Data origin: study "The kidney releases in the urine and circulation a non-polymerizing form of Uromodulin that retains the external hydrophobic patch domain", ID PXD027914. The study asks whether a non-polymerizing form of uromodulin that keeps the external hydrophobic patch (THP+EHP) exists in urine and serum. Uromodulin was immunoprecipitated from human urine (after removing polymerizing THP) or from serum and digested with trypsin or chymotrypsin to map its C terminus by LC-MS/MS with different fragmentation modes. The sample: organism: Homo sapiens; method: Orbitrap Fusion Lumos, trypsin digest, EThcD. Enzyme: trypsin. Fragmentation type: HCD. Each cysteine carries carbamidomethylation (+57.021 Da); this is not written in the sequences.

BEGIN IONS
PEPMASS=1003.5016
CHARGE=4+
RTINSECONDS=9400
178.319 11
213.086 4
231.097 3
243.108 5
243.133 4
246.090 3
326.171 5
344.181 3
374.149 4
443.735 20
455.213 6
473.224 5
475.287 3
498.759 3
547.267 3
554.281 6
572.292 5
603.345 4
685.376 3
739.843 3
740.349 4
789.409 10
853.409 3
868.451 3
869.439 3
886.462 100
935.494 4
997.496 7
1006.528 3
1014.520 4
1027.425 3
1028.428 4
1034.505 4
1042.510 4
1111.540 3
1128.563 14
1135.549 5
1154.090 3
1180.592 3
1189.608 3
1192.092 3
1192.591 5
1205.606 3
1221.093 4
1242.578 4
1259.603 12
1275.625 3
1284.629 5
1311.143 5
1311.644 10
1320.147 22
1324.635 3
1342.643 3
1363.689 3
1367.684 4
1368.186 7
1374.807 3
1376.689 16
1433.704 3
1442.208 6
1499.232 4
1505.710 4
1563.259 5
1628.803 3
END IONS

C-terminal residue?
Lysine, K.

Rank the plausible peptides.
ETLEVLGVHCFGYQASEIVHIGQAIMNQPGEQNTLK (prob. 0.99)

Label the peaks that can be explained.
213.086 b2-H2O, 231.097 b2, 243.108 int(NQ), 243.133 int(LE), 246.090 int(MN), 326.171 b3-H2O, 344.181 b3, 374.149 int(MNQ), 443.735 y8++, 455.213 b4-H2O, 473.224 b4, 475.287 y4, 498.759 y9-H2O++, 554.281 b5-H2O, 572.292 b5, 603.345 y5, 685.376 b6, 789.409 y7, 868.451 y8-H2O, 869.439 y8-NH3, 886.462 y8, 997.496 y9-NH3, 1014.520 y9, 1042.510 b28+++, 1111.540 y10-NH3, 1128.563 y10, 1135.549 b20++, 1154.090 y21++, 1189.608 y22++, 1192.092 b21++, 1192.591 b21++ M+1, 1242.578 y11-NH3, 1259.603 y11, 1275.625 b23-H2O++, 1284.629 b23++, 1311.143 b24-H2O++, 1311.644 b24-NH3++, 1320.147 b24++, 1324.635 b12-H2O, 1342.643 b12, 1363.689 y25++, 1367.684 b25-H2O++, 1368.186 b25-NH3++, 1376.689 b25++, 1433.704 b26-NH3++, 1442.208 b26++, 1499.232 b27++, 1505.710 b13, 1563.259 b28++, 1628.803 y15

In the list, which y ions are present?
y4, y5, y7, y8, y9, y10, y11, y15, y21, y22 and y25.

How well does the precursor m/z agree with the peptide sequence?
With a calculated m/z of 1003.4989, the error comes to +2.7 ppm.